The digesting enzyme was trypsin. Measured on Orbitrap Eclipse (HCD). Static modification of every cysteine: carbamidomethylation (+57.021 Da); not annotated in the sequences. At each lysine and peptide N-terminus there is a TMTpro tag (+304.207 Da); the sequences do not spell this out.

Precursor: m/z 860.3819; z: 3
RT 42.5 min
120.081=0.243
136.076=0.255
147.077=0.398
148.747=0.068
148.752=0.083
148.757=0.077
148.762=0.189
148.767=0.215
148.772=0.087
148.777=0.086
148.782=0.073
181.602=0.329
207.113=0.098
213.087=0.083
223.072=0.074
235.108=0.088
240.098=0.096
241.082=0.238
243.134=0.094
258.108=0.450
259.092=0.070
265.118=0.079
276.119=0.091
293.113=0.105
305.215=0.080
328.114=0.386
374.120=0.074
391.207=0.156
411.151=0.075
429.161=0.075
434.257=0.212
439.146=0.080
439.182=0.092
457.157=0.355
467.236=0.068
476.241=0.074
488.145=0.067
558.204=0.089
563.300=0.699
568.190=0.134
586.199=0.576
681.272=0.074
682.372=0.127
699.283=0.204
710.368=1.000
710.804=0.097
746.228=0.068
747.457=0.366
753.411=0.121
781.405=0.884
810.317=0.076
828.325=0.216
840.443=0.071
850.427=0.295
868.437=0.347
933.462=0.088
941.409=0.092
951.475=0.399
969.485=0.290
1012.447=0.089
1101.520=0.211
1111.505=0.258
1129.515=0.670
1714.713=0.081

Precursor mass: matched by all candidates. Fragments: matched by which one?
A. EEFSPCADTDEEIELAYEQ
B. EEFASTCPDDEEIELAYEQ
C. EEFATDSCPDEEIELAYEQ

B; EEFASTCPDDEEIELAYEQ. How many b and y ions match? 7 for A, 11 for B and 8 for C.

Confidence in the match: 99%
Peak annotations: y1 (147.077); y2 (276.119); y3 (439.182); b1 (434.257); b2 (563.300); b3 (710.368); b4 (781.405); b5 (868.437); b6 (969.485); b7 (1129.515); b12 (1714.713); y2-H2O (258.108); y2-NH3 (259.092); b5-H2O (850.427); b6-H2O (951.475); b7-H2O (1111.505); a3 (682.372); a4 (753.411); a5 (840.443); a7 (1101.520); internal AY-CO (207.113); internal PD (213.087); internal AY (235.108); internal EI (243.134); internal YE-CO (265.118); internal YE (293.113); internal PDD (328.114); internal DEE (374.120); internal PDDE (457.157); internal CPDD (488.145); internal PDDEE (586.199); internal PDDEEI (699.283); immonium F (120.081); immonium Y (136.076); cleaved tag (305.215)